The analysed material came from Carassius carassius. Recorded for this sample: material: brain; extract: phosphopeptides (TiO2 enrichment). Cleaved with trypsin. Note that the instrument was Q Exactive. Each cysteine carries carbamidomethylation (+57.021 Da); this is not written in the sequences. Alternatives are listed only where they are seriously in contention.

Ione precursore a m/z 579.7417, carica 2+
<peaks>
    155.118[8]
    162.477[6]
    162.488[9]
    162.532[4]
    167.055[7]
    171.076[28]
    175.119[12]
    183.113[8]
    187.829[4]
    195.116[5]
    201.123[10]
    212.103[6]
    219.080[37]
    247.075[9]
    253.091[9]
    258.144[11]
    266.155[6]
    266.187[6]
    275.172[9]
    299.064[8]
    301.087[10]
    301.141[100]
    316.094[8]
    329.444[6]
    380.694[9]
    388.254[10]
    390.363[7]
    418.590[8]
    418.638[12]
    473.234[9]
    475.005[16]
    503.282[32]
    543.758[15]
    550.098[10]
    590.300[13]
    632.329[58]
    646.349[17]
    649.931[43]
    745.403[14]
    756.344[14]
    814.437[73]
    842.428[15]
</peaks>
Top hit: DMS(+79.97)LEDIQK, 99%
Formula: C44H76N11O21PS; Mass error: +1.1 ppm; Intensity explained: 39%; Cleavages seen: 6 of 8; Measured neutral mass: 1157.469 Da
Peaks accounted for: 219.080 a2, 247.075 b2, 258.144 y2-17, 275.172 y2, 316.094 b3-98, 388.254 y3, 473.234 y8-98^2, 503.282 y4, 632.329 y5, 745.403 y6, 814.437 y7-98